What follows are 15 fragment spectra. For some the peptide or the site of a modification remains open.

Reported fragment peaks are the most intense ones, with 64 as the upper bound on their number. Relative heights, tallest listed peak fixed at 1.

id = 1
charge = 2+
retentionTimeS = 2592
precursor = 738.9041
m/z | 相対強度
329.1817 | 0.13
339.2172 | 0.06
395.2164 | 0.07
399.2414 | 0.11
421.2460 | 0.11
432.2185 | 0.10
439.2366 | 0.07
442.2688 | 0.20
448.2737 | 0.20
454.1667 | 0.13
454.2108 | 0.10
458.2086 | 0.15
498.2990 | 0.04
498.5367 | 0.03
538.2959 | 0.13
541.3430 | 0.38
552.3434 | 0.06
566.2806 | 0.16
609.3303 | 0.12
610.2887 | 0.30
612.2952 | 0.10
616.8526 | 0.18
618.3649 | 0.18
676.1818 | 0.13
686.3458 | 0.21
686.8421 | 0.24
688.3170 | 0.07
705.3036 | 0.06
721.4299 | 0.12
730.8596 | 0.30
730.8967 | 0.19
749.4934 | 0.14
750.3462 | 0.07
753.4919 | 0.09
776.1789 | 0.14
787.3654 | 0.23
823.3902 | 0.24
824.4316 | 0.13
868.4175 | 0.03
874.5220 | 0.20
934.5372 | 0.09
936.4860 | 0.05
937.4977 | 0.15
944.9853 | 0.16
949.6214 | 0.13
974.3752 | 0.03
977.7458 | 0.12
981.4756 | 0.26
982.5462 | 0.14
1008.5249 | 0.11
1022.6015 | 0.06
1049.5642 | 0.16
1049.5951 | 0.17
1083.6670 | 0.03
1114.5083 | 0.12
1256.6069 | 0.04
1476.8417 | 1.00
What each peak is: y7 823.3902, y8 936.4860, y9 1049.5642, b3 329.1817, b5 541.3430, b7 753.4919
Candidate peptides:
1) AKEVLIVDEFTGR - good

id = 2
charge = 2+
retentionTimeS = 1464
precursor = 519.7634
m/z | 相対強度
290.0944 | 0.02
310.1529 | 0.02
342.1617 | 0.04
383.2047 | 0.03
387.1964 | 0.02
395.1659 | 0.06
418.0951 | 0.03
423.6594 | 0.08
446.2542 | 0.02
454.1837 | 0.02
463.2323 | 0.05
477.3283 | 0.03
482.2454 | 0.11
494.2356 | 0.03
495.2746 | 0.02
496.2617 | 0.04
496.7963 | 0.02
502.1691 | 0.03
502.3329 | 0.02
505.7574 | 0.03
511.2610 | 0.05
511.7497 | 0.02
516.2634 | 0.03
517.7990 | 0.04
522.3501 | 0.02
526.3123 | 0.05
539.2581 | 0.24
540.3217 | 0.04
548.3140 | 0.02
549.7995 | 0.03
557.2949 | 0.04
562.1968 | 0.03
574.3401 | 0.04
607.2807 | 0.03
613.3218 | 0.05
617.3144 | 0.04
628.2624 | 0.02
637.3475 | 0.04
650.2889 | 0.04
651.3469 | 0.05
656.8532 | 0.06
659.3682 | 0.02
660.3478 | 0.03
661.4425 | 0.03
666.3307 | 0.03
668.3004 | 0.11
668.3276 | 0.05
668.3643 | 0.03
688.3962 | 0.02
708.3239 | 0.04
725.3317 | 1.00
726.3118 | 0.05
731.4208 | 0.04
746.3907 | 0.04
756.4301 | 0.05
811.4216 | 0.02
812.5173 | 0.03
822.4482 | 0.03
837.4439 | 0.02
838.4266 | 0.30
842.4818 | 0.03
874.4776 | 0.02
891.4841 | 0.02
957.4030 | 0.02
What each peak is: y4 482.2454, y5 539.2581, y6 668.3004, y7 725.3317, b6 557.2949, y6-H2O 650.2889, precursor-NH3++ 511.2610
Candidate peptides:
1) SLIGEGSYGR - good

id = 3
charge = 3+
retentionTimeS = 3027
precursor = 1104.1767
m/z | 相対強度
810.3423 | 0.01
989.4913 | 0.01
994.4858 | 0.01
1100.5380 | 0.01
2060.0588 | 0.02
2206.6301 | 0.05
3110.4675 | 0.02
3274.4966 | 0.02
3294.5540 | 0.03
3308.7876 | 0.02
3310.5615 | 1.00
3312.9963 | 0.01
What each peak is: y21 2060.0588, y30 3110.4675
Candidate peptides:
1) EAENSDC(cam)LQGFQVC(cam)HSLGGGTGSGMGTLLISK - tentative

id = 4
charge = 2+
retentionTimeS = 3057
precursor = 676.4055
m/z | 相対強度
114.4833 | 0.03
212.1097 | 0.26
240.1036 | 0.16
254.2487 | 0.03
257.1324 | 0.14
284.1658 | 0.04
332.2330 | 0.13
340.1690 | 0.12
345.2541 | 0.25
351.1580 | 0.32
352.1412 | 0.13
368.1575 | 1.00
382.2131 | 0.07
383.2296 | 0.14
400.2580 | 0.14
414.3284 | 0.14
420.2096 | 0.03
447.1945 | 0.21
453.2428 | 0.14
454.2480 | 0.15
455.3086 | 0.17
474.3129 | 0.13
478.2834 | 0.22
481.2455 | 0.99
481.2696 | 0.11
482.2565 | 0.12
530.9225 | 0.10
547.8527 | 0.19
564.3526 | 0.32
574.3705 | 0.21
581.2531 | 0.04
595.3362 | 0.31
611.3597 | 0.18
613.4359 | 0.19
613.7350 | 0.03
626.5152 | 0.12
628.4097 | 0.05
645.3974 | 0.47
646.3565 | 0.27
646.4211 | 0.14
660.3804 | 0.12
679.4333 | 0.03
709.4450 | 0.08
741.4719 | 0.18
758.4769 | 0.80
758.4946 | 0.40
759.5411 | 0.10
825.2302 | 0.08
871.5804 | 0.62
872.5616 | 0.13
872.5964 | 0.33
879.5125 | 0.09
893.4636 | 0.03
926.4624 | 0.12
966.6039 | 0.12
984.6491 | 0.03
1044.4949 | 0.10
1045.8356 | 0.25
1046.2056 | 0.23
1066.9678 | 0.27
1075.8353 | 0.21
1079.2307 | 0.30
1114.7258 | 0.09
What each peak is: y3 345.2541, y6 645.3974, y7 758.4769, y8 871.5804, y9 984.6491, b2 240.1036, b3 368.1575, b4 481.2455, b8 879.5125, y10-H2O++ 547.8527, a3 340.1690
Candidate peptides:
1) (pyro)-QQQILLATQVVK - good

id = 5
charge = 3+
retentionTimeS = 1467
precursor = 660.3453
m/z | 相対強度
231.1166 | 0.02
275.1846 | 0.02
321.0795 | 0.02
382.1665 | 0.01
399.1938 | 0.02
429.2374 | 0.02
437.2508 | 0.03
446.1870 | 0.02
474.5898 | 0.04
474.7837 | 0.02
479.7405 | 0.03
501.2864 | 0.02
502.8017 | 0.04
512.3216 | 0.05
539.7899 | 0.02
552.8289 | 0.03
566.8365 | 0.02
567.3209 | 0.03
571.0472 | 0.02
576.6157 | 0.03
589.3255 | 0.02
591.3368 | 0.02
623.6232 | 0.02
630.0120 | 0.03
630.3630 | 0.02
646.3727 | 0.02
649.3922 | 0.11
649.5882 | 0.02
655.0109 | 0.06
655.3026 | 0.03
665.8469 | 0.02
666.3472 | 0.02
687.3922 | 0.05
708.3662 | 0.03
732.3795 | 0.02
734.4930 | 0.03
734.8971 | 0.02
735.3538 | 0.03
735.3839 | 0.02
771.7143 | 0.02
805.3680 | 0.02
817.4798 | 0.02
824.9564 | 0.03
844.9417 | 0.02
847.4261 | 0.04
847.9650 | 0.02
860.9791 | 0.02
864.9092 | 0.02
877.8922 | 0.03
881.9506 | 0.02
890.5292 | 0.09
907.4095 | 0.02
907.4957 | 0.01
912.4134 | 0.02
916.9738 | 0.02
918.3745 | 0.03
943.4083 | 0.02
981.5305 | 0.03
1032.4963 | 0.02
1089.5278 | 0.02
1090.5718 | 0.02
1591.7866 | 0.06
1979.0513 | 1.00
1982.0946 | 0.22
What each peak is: y6 630.3630, y7 687.3922, y8 847.4261, y10 1032.4963, y11 1089.5278, y13++ 665.8469, b4 512.3216, b5 649.3922, b7 890.5292, b13++ 732.3795, b14 1591.7866, b17++ 916.9738, b7-NH3++ 437.2508, b12-H2O++ 666.3472, precursor 1979.0513
Candidate peptides:
1) REILHIQGGQC(cam)GNQIGAK - good

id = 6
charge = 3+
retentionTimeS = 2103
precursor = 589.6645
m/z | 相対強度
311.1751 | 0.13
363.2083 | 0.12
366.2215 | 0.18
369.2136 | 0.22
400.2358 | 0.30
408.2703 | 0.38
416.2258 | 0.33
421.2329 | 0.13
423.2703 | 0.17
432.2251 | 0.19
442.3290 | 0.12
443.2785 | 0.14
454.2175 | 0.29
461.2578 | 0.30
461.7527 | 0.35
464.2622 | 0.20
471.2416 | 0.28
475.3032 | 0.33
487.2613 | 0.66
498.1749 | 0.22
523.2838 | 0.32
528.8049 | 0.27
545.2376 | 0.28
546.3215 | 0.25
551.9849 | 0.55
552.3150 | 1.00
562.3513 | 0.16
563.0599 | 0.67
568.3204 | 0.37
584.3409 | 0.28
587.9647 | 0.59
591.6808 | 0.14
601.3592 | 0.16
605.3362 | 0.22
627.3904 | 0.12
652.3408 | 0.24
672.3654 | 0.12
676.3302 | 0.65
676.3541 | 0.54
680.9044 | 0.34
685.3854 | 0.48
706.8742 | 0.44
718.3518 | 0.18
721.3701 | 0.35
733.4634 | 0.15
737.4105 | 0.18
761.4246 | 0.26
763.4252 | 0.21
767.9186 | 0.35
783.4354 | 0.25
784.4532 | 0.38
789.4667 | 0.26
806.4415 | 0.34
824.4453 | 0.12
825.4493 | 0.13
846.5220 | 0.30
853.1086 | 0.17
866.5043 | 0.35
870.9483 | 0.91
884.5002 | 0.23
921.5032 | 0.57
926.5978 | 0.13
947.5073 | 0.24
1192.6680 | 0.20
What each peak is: y4 400.2358, y5 487.2613, y7 737.4105, y7++ 369.2136, y8 824.4453, y9 921.5032, y9++ 461.2578, y11++ 568.3204, y15++ 763.4252, y16+++ 551.9849, b8 846.5220, b11++ 584.3409, b15++ 761.4246, y8-H2O 806.4415, y16+++ M+1 552.3150, y8 M+1 825.4493
Candidate peptides:
1) IKGGIYTLPSHLSPGAR - firm

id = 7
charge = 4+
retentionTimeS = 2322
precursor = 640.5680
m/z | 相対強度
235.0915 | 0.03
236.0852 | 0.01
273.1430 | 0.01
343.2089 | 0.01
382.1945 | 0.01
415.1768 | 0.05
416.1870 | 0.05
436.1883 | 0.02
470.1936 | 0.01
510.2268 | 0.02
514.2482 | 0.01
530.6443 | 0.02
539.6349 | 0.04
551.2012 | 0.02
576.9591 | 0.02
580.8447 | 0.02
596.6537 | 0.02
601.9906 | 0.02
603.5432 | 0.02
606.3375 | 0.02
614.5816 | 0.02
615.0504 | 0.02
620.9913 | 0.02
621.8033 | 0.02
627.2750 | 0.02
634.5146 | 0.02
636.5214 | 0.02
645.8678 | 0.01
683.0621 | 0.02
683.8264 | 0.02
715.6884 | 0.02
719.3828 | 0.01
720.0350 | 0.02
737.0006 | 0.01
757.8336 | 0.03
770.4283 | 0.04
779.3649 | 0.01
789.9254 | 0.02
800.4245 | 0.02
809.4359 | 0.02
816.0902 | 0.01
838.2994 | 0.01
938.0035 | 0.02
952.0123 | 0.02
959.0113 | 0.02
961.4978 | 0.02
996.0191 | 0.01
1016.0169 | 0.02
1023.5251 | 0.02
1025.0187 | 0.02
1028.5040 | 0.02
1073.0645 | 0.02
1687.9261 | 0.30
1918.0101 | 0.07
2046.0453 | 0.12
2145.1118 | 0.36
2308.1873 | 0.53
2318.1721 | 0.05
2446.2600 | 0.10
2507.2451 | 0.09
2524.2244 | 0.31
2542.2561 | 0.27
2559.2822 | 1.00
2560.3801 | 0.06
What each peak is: y9++ 580.8447, y13+++ 539.6349, y14 1687.9261, y17++ 959.0113, y18 2046.0453, y18++ 1023.5251, y19 2145.1118, y19++ 1073.0645, y20 2308.1873, b3 415.1768, b4 514.2482, y13-NH3++ 800.4245, b12-NH3++ 627.2750, precursor 2559.2822
Candidate peptides:
1) NHYVEGGDAGNRENFINELVRR - tentative

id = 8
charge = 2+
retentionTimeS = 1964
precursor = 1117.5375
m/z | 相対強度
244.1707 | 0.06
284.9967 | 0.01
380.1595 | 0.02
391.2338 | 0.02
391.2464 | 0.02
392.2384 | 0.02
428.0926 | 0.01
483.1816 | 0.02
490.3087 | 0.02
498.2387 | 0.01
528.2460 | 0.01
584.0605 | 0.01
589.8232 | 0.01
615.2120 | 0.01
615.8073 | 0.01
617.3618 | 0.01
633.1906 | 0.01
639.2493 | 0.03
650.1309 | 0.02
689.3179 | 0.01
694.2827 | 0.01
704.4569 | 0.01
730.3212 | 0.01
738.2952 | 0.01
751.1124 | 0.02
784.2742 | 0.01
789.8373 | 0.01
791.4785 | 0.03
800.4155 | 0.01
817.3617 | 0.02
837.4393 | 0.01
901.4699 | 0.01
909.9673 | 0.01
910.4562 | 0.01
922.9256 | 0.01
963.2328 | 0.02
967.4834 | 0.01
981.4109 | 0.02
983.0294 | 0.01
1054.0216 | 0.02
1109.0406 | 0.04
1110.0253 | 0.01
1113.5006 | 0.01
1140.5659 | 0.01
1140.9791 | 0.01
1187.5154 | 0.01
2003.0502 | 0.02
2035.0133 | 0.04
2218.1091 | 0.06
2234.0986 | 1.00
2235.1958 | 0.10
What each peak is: y2 244.1707, y3 391.2338, y4 490.3087, y6 704.4569, y7 791.4785, y17++ 909.9673, y18++ 967.4834, y19 2035.0133, b13 1187.5154, y17-NH3++ 901.4699, precursor-NH3++ 1109.0406, precursor 2234.0986
Candidate peptides:
1) GAATDAQNGGTENQQSTIVFPK - good

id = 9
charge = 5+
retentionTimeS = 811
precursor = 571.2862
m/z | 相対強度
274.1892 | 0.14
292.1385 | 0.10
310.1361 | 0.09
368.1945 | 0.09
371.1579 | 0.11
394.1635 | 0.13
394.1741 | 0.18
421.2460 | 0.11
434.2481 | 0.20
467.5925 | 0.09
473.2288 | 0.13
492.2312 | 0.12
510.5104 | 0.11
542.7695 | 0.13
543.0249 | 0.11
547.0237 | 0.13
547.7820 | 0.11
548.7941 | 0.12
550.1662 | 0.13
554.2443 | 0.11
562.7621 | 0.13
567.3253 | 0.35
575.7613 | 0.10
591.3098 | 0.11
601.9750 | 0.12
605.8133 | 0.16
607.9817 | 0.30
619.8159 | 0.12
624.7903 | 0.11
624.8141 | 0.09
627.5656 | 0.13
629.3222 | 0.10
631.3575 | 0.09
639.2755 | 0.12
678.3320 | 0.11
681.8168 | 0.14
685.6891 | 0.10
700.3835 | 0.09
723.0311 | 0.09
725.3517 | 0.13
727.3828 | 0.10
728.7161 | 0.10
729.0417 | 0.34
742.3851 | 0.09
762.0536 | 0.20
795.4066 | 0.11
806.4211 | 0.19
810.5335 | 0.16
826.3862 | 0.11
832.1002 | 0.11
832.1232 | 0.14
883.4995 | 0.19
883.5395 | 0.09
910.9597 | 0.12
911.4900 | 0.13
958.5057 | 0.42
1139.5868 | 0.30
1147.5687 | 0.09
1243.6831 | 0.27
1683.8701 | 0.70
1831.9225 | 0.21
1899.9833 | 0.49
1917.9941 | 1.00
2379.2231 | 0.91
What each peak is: y8 883.4995, y10++ 567.3253, y11++ 631.3575, y16 1683.8701, y18 1917.9941, y19+++ 685.6891, y23+++ 832.1002, b5 473.2288, y11-H2O 1243.6831, y18-H2O 1899.9833
Candidate peptides:
1) GVAMNPVEHPHGGGNHQHIGHASTVRR - good

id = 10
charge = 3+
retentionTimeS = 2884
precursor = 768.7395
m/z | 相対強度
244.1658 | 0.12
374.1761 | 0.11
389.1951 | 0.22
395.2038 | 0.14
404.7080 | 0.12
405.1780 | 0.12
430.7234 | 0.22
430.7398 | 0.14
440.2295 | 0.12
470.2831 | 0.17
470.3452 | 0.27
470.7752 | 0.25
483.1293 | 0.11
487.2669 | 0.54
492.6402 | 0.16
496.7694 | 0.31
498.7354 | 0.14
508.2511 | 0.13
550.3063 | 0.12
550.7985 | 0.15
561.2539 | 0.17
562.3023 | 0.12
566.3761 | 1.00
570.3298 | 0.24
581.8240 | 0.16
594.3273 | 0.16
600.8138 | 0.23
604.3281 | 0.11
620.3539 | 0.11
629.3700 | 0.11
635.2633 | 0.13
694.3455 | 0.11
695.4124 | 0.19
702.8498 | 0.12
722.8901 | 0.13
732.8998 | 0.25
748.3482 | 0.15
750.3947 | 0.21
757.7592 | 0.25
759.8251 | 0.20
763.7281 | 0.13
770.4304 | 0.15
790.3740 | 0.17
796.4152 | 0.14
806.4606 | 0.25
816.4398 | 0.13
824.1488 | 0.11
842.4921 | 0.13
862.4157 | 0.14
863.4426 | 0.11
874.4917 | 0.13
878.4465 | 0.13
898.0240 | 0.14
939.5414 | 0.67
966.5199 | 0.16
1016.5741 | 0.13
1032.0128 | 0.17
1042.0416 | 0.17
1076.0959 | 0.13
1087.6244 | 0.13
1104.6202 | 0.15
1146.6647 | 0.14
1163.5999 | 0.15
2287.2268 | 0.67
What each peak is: y2 244.1658, y5 566.3761, y6 695.4124, y7 842.4921, y8 939.5414, y10++ 600.8138, y15++ 874.4917, b8 878.4465, b10 1104.6202, b7-NH3 790.3740, b7-H2O++ 395.2038, b8-H2O++ 430.7234, b9-H2O++ 487.2669, b11-H2O++ 594.3273, b14-H2O++ 796.4152, internal PFE 374.1761
Candidate peptides:
1) QIEDAHIAILTC(cam)PFEPPKPK - good

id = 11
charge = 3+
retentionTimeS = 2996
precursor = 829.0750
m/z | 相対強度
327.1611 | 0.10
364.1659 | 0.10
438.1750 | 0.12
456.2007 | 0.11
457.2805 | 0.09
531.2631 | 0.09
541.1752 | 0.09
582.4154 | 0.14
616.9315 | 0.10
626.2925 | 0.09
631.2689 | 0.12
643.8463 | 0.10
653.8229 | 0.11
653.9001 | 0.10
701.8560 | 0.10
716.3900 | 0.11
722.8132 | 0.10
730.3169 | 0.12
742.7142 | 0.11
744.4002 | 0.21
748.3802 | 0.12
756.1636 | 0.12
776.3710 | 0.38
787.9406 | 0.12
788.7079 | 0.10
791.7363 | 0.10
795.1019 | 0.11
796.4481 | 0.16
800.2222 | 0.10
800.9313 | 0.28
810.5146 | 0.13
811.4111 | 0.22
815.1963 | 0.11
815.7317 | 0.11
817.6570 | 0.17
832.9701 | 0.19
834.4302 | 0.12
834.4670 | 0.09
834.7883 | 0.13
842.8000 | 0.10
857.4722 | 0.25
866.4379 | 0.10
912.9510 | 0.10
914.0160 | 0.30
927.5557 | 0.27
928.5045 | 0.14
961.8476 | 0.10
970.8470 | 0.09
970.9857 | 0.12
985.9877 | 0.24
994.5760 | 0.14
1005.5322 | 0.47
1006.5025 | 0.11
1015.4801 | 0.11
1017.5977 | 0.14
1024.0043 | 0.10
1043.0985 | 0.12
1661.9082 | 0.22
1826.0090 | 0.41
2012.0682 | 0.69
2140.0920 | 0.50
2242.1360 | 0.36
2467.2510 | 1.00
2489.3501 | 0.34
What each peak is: y9 927.5557, y15++ 796.4481, y17 1826.0090, y19 2012.0682, y19++ 1006.5025, y21 2242.1360, b13++ 730.3169, y15-NH3++ 787.9406
Candidate peptides:
1) ENTEGEYAGLEHEVVPGVVESLK - tentative

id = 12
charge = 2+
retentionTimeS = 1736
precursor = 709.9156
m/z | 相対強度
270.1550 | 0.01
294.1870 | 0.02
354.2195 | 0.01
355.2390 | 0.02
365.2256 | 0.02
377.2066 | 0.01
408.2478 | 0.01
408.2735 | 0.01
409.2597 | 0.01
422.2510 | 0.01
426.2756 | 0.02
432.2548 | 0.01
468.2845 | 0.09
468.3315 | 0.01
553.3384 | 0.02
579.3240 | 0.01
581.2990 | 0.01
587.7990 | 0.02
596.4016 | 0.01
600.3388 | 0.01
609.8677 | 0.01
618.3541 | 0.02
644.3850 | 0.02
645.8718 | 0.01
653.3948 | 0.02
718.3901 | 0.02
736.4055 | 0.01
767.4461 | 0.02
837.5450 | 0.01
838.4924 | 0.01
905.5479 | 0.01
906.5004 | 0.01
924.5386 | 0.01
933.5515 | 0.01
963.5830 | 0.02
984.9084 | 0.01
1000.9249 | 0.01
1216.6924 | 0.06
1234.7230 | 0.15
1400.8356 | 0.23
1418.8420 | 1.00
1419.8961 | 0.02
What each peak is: y3 468.2845, y6++ 377.2066, y11 1234.7230, b6 553.3384, y8-NH3 906.5004, y11-H2O 1216.6924, b4-H2O 365.2256, b10-H2O 933.5515
Candidate peptides:
1) LAPTIGIAVDHRR - good

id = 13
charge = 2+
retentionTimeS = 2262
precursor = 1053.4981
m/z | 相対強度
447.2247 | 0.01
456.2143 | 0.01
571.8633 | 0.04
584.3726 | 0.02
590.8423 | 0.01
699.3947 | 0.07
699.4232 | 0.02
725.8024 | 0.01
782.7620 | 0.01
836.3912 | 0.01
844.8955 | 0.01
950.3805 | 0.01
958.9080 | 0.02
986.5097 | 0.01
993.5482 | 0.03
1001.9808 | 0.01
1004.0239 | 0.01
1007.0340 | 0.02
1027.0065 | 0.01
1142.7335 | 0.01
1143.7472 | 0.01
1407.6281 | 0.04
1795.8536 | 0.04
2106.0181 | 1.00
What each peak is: y4 447.2247, y13 1407.6281, b6 699.3947
Candidate peptides:
1) GKVWLDPNESSDISMANSR - tentative

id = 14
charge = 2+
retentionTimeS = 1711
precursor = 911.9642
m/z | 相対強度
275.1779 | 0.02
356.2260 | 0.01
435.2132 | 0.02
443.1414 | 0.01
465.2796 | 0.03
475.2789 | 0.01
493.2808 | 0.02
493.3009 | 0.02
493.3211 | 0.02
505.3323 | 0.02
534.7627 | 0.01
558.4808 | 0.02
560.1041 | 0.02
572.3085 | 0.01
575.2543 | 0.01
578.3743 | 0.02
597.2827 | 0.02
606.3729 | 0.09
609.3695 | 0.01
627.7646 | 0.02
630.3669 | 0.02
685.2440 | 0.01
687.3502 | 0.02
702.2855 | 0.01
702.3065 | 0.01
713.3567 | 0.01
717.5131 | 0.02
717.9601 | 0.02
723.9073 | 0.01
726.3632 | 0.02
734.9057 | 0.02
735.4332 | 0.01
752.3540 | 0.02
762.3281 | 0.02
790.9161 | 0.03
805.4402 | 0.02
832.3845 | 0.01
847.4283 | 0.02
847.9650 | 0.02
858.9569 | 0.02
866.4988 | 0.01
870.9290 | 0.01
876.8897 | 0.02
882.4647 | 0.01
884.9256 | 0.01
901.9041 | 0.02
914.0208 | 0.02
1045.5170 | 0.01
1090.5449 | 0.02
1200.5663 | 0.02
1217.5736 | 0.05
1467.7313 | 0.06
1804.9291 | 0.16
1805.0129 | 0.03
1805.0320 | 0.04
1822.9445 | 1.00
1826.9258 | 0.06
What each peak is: y3 275.1779, y6 630.3669, y12 1217.5736, y14 1467.7313, y15++ 790.9161, y16++ 847.4283, b3 356.2260, b4 493.2808, b5 606.3729, b11++ 597.2827, y12-NH3 1200.5663, b4-H2O 475.2789, a5 578.3743, precursor 1822.9445
Candidate peptides:
1) EILHIQGGQC(cam)GNQIGAK - good

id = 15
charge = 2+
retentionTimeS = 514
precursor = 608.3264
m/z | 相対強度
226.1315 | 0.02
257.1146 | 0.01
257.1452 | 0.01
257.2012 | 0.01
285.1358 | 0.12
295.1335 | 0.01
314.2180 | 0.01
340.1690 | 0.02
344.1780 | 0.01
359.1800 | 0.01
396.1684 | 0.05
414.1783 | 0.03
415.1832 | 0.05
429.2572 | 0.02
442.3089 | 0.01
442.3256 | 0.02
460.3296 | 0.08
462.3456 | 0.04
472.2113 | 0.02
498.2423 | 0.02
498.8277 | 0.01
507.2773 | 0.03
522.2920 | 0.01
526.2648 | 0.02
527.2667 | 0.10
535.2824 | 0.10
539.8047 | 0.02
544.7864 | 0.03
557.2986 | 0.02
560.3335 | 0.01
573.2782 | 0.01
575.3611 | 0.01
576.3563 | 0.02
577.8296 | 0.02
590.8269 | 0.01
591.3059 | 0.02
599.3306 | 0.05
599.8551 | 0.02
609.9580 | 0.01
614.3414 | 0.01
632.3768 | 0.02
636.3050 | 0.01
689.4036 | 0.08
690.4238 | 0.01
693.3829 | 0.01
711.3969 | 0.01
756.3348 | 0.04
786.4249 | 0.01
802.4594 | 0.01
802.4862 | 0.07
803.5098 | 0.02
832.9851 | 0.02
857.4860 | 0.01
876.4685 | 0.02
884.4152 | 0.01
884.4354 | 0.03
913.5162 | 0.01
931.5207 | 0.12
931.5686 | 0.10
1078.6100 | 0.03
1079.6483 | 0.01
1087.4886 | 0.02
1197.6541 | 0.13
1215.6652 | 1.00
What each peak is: y4 460.3296, y5 575.3611, y6 632.3768, y7 689.4036, y8 802.4862, y9 931.5207, y10 1078.6100, y10++ 539.8047, b2 285.1358, b3 414.1783, b4 527.2667, b7 756.3348, b8 884.4354, b10++ 535.2824, y9-H2O 913.5162, b3-H2O 396.1684, b10-H2O++ 526.2648, a2 257.1452, precursor-H2O++ 599.3306, precursor 1215.6652
Candidate peptides:
1) HFEIGGDKKGK - firm

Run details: The sample analysed here came from Arabidopsis thaliana. Sample conditions: material: seedlings; time: 10 days; extract: anti-GFP immunoprecipitation. Peptides were generated by digestion with trypsin. Spectra were recorded on timsTOF Pro using CID fragmentation.